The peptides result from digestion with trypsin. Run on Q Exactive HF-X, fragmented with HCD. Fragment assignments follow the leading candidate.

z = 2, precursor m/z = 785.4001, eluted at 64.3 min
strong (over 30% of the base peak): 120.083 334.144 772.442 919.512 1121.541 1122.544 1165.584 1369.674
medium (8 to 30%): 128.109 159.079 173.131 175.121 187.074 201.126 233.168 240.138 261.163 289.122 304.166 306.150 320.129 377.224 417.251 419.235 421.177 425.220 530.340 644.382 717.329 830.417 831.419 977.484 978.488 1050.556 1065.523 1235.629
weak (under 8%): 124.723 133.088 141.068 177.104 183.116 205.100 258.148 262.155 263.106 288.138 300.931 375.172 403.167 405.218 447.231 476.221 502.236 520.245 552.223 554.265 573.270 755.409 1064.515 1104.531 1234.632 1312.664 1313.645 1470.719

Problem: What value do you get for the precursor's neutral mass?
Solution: 1568.786 Da [(m/z − 1.00728) × 2].

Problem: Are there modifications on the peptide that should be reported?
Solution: No modification to report.

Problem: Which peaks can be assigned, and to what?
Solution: F immonium 120.083; int. TG-H2O 141.068; int. TG 159.079; a2 173.131; y1 175.121; int. GF-CO 177.104; b2-H2O 183.116; b2 201.126; int. GF 205.100; b3-H2O 240.138; b3 258.148; int. FD 263.106; int. TGF-H2O 288.138; y2 304.166; int. TGF 306.150; int. GFD 320.129; a4 377.224; b4 405.218; y3 417.251; int. TGFD 421.177; b5-H2O 502.236; b5 520.245; y4 530.340; y5 644.382; y6-NH3 755.409; y6 772.442; y7 919.512; y8 1050.556; y9 1165.584; y10 1312.664; y11 1369.674; y12 1470.719

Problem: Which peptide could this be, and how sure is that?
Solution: VTGFDMFQNLLER - 99%
Likely interfering peptide: DAFLGSFLYEYSR (2+), giving b2 187.074; y2 262.155; b3 334.144; y3 425.220; b4 447.231; y4 554.265; y5 717.329; y6 830.417; y7 977.484; y8 1064.515; y9 1121.541; y10 1234.632